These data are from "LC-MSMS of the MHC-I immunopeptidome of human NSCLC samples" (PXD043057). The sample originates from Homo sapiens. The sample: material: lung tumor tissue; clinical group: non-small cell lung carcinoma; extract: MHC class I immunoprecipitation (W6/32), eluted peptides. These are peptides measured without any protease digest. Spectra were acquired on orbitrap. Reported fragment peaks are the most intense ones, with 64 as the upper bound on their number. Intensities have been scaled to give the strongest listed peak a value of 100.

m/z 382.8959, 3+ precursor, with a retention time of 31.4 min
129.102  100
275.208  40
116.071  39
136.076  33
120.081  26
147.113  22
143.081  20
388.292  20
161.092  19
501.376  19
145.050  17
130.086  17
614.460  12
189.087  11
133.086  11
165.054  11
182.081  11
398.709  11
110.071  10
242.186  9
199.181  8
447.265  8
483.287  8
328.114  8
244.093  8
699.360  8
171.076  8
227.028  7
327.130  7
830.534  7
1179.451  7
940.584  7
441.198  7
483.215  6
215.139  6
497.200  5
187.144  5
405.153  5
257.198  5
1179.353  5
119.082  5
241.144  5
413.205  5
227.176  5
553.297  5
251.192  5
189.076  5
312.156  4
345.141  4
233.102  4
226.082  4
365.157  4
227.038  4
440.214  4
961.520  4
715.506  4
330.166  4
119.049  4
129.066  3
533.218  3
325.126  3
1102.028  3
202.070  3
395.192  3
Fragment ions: [(129.102, "y1-H2O"), (130.086, "y1-NH3"), (147.113, "y1"), (161.092, "a2"), (171.076, "b2-H2O"), (189.087, "b2"), (251.192, "y4^2"), (257.198, "y2-H2O"), (275.208, "y2"), (312.156, "int DTL-H2O"), (327.130, "int TQD-H2O"), (330.166, "int DTL"), (345.141, "int TQD"), (388.292, "y3"), (501.376, "y4"), (533.218, "b5"), (614.460, "y5"), (715.506, "y6"), (830.534, "y7"), (940.584, "y8-H2O")]
Candidate sequences:
1. STQDTLLIKK: very strong, 99%
Elemental formula: C50H91N13O17 | Calculated mass: 1145.6656 Da | Matched intensity: 46% | Protein: Matrix-remodeling-associated protein 5 (MXRA5, Q9NR99) | Location: 1049-1058 | Organism: Homo sapiens